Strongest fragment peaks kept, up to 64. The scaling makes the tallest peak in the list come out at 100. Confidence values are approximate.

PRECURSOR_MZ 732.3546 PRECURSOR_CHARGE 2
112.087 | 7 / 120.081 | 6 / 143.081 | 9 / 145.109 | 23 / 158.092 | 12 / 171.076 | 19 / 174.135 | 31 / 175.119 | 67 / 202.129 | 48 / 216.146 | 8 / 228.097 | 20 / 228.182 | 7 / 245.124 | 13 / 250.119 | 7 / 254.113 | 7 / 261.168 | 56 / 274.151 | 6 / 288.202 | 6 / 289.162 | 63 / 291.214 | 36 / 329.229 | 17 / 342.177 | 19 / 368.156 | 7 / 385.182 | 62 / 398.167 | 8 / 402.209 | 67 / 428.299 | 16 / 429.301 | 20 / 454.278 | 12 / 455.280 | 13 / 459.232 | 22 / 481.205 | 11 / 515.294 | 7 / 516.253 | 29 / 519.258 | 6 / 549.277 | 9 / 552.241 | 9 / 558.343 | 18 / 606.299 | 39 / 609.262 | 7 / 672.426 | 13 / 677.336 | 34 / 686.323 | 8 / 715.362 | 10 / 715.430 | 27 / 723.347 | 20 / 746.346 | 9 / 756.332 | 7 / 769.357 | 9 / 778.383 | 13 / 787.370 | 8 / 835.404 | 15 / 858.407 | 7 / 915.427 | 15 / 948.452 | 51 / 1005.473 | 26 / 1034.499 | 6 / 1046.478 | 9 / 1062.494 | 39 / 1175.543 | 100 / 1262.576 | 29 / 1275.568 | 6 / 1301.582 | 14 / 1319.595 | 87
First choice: (+144.10)-GSP(+15.99)GGP(+15.99)GTAGFP(+15.99)GGR (75%)
Precursor neutral mass: 1462.695 Da
Labelled peaks: 112.087 (imm. R-NH3) | 120.081 (imm. F) | 143.081 (int P(+15.99)G-CO) | 145.109 (tag ion) | 158.092 (y1-NH3) | 171.076 (int P(+15.99)G) | 174.135 (a1) | 175.119 (y1) | 202.129 (b1) | 228.097 (int P(+15.99)GG) | 261.168 (a2) | 289.162 (b2) | 385.182 (y4-NH3) | 398.167 (int P(+15.99)GGP(+15.99)G) | 402.209 (b3) | 459.232 (b4) | 516.253 (b5) | 549.277 (y5) | 606.299 (y6) | 677.336 (y7) | 686.323 (b7) | 723.347 (prec-H2O++) | 769.357 (b8-H2O) | 778.383 (y8) | 787.370 (b8) | 835.404 (y9) | 858.407 (b9) | 915.427 (b10) | 948.452 (y10) | 1005.473 (y11) | 1034.499 (a11) | 1062.494 (b11) | 1175.543 (b12) | 1262.576 (y14)

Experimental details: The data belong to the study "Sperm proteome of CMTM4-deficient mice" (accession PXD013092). This sample is of Mus musculus origin. Recorded for this sample: material: sperm; itraq mix: Cmtm4 knockout and wild type. Protease: trypsin. Run on Q Exactive.